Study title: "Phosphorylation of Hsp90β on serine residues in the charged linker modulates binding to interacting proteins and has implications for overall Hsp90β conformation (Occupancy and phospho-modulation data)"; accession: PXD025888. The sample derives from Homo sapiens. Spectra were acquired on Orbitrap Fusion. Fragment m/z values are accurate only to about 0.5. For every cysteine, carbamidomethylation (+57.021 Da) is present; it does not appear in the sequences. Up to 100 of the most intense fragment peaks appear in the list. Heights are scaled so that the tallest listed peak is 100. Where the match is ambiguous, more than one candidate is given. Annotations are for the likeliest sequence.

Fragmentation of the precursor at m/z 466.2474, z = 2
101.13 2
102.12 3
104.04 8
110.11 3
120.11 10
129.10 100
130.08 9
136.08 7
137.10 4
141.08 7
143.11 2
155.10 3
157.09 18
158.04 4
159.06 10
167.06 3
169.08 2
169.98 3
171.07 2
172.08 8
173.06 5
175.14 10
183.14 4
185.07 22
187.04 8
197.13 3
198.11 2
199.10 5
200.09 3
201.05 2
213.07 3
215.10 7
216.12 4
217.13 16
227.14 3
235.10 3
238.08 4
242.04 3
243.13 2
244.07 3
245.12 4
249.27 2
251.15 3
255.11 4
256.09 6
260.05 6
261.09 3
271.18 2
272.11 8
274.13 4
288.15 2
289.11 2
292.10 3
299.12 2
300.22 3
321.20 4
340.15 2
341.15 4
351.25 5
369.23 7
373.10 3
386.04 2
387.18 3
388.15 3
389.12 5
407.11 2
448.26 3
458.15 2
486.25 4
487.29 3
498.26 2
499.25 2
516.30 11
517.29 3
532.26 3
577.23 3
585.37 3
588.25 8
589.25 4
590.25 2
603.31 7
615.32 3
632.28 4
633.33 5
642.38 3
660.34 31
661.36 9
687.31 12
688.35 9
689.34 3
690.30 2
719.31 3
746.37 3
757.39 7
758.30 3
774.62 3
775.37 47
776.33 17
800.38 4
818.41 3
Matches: no peptide assigned
Observed mass: 930.480 Da